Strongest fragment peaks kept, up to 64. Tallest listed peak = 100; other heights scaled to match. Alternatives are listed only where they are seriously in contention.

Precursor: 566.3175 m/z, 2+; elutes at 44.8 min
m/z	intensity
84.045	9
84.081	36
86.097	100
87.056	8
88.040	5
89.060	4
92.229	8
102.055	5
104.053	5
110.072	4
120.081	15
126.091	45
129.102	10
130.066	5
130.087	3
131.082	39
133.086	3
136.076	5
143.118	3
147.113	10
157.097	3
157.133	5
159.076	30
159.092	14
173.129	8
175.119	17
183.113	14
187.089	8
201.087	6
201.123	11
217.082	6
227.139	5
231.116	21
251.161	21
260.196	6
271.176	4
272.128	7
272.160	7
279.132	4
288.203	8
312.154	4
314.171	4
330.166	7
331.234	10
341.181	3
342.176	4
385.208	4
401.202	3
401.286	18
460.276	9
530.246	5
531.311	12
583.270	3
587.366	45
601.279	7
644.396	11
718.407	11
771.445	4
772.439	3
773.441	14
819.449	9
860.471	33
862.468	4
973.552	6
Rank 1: SALSELAEALK - very high
Mods: none
Elemental formula: C49H86N12O18
Precursor mass error: +1.9 ppm
From protein: RH61722p (Dmel\CG14419, Q9W4V3)
Protein positions: 177-187
Organism: Drosophila melanogaster
Neutral mass: 1130.620 Da
Residues whose order the peaks leave open: S1-A2
Peak assignments: 147.113 [y1], 260.196 [y2], 331.234 [y3], 460.276 [y4], 531.311 [y5], 644.396 [y6], 773.441 [y7], 860.471 [y8], 973.552 [y9], 159.076 [b2], 272.160 [b3], 129.102 [y1-H2O], 130.087 [y1-NH3], 341.181 [b4-H2O], 131.082 [a2], 312.154 [int(LSE-H2O)], 314.171 [int(ELA)], 330.166 [int(LSE)], 385.208 [int(LAEA)], 401.202 [int(ALSE)], 84.045 [Imm-E-H2O], 84.081 [Imm-K-NH3], 86.097 [Imm-L/I], 102.055 [Imm-E]

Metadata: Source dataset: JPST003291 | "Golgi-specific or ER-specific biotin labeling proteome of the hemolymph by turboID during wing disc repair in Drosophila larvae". Species: Drosophila melanogaster. Sample conditions: material: larval hemolymph; genotype: fat body Mgat2-V5-TurboID (Golgi-targeted); treatment: wing disc ablation. Proteins were subjected to digestion with trypsin. Recorded with HCD fragmentation (instrument: Q Exactive).